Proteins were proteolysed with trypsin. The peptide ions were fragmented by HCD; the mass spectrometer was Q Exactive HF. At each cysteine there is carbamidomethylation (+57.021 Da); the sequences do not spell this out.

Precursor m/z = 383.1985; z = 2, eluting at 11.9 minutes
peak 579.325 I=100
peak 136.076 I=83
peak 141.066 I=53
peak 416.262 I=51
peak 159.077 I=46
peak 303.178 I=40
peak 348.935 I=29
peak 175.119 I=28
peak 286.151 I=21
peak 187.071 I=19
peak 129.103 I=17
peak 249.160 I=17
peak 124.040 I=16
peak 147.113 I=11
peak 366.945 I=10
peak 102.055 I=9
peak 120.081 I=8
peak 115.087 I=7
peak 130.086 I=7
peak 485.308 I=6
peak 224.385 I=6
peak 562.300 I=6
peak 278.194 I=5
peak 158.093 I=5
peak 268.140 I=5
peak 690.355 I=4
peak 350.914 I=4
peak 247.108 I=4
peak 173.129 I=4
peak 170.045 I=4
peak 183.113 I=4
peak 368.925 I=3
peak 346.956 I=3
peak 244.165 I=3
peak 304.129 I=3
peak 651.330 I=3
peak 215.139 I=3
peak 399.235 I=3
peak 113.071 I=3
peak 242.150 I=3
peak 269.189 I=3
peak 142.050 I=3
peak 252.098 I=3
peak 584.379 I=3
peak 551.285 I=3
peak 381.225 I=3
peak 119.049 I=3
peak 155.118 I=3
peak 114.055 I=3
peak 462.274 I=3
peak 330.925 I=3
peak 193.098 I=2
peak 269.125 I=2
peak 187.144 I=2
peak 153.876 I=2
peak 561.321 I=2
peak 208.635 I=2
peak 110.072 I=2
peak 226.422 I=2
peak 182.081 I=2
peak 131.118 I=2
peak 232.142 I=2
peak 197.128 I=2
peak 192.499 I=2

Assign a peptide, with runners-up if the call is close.
1) ADYLAGR: almost certain

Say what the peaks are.
579.325 -> y5; 136.076 -> imm. Y; 416.262 -> y4; 159.077 -> a2; 303.178 -> y3; 175.119 -> y1; 286.151 -> y3-NH3; 187.071 -> b2; 562.300 -> y5-NH3; 158.093 -> y1-NH3; 399.235 -> y4-NH3; 242.150 -> internal LAG; 208.635 -> y4++; 232.142 -> y2

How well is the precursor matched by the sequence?
The calculated m/z comes out at 383.1981, for an error of +1.0 ppm.

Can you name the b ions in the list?
b2.

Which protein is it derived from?
E3 ubiquitin-protein ligase XBAT33 (XBAT33, Q4FE45, Arabidopsis thaliana), residues 107 to 113; it is shared, with other genes numbering 2.

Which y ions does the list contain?
y1, y2, y3, y4 and y5.